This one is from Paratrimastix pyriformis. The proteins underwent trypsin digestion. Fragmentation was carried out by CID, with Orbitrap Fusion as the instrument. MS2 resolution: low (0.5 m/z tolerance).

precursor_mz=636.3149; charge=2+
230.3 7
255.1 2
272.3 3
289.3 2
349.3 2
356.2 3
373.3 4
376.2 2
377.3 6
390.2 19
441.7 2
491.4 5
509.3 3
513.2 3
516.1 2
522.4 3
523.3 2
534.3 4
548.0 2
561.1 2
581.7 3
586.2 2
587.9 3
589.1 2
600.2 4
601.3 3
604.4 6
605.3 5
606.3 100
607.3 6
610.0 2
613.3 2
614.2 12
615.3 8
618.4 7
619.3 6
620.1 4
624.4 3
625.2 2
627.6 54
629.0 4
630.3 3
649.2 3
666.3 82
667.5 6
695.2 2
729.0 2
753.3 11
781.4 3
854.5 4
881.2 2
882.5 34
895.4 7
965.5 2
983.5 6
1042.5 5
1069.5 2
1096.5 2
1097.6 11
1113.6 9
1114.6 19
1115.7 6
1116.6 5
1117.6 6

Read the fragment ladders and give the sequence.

In neutral form, the 2+ precursor at m/z 636.3149 has a mass of 1270.615 Da.

Reading from the C-terminal end, the y series starts at water plus a proton (19.018):
y? 390.2: +371.2 = residues not identified by this step
y? 666.3: +276.1 = possibly E + F, or E + M(+15.99), or L/I + Y (order not shown)
y? 781.4: +115.1 = D
y? 895.4: +114.0 = N
From the last y ion up to MH+: 376.2 = F with the terminal +229.16

Stepping through the b ions from the N-terminus, beginning from a proton (1.007):
b1 377.3: +376.3 = F with the terminal +229.16
b2 491.4: +114.1 = N
b3 606.3: +114.9 = D
b4 753.3: +147.0 = F
b5 882.5: +129.2 = E
b6 983.5: +101.0 = T
b7 1097.6: +114.1 = N
Spacing between the final b ion and MH+ minus water: 156.0 = R

Result: [TMT6plex]-FNDFETNR, 1270.615 Da (calculated).

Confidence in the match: firm, 99%
Fragment ions: 349.3 [a1] | 373.3 [y3-NH3] | 377.3 [b1] | 390.2 [y3] | 491.4 [b2] | 606.3 [b3] | 607.3 [b3 M+1] | 627.6 [p-H2O(2+)] | 666.3 [y5] | 667.5 [y5 M+1] | 753.3 [b4] | 781.4 [y6] | 854.5 [a5] | 882.5 [b5] | 895.4 [y7] | 965.5 [b6-H2O] | 983.5 [b6] | 1097.6 [b7]